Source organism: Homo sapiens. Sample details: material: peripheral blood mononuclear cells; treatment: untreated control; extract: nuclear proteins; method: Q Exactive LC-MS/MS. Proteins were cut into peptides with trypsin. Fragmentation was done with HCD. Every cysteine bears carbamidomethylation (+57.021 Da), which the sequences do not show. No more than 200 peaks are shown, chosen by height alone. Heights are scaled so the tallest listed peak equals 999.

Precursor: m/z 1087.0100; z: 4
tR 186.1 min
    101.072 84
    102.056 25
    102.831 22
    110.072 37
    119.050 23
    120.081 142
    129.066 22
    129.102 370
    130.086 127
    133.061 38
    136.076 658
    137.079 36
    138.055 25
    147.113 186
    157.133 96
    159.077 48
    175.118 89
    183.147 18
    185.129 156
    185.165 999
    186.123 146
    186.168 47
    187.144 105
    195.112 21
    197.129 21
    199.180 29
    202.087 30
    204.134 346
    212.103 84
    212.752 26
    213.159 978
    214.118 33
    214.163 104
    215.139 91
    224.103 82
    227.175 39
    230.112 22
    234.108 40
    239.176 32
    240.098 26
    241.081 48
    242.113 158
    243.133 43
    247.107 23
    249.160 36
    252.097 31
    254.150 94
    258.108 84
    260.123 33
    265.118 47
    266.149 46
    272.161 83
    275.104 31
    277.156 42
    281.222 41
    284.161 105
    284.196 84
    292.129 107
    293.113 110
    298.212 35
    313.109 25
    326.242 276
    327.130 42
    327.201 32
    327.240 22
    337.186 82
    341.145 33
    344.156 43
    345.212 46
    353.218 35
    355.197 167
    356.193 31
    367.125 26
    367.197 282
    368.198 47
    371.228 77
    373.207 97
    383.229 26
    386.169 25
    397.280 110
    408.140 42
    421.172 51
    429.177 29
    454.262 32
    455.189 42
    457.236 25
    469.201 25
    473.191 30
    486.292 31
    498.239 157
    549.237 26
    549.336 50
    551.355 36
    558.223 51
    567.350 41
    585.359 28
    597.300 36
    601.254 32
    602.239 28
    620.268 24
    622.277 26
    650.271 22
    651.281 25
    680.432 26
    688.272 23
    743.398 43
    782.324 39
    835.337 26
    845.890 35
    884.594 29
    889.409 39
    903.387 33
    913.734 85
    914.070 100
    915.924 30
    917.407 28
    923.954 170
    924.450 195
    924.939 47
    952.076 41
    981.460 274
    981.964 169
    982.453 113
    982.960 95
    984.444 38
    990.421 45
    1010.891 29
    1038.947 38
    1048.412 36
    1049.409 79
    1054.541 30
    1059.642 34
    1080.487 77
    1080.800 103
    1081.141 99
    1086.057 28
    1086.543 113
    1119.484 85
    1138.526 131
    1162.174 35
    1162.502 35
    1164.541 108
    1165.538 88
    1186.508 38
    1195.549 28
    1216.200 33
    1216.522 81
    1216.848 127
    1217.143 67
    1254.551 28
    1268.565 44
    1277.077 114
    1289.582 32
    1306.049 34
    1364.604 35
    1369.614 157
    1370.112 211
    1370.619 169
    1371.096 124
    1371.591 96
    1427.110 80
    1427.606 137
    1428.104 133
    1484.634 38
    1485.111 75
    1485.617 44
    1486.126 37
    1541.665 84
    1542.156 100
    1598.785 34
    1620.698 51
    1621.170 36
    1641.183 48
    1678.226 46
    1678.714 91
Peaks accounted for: 147.113 (y1+), 204.134 (y2+), 367.197 (y3+), 498.239 (y4+), 597.300 (y5+), 889.409 (y7+), 1164.541 (y9+), 845.890 (y14++), 923.954 (y15++), 981.460 (y16++), 1369.614 (y23++), 1427.110 (y24++), 1484.634 (y25++), 1080.487 (y28+++), 1216.200 (y31+++), 213.159 (b2+), 326.242 (b3+), 397.280 (b4+), 585.359 (b6+), 1195.549 (b32+++), 129.102 (y1-H2O+), 130.086 (y1-NH3+), 186.123 (y2-H2O+), 567.350 (b6-H2O+), 680.432 (b7-H2O+), 185.165 (a2+), 157.133 (internal IA-CO), 159.077 (internal AS), 185.129 (internal IA), 187.144 (internal TL-CO), 197.129 (internal TL-H2O), 212.103 (internal NP), 215.139 (internal TL), 242.113 (internal AST-H2O), 249.160 (internal LY-CO), 254.150 (internal IAS-H2O), 260.123 (internal AST), 265.118 (internal YE-CO), 272.161 (internal IAS), 275.104 (internal YE-H2O), 277.156 (internal LY), 284.196 (internal VIA), 293.113 (internal YE), 371.228 (internal VIAS), 373.207 (internal IAST), 408.140 (internal YED), 101.072 (Imm-Q), 102.056 (Imm-E), 120.081 (Imm-F), 136.076 (Imm-Y), 137.079 (Imm-Y 13C), 186.168 (a2+ 13C), 214.163 (b2+ 13C), 368.198 (y3+ 13C), 924.450 (y15++ 13C), 981.964 (y16++ 13C), 1165.538 (y9+ 13C), 1370.112 (y23++ 13C), 1370.619 (y23++ 13C2), 1427.606 (y24++ 13C), 1428.104 (y24++ 13C2)
Best hit: LVIASTLYEDGTLDDGEYNPTDDRPSRADQFEYVMYGK selected as M+1
Estimated confidence: more likely than not
Could also be: LVIASTLYEDGTLDDGEYN(+0.98)PTDDRPSRADQFEYVMYGK [less likely]
Source protein: DNA-directed RNA polymerases I, II, and III subunit RPABC3 (POLR2H, P52434); Location: 58-95; Taxon: Homo sapiens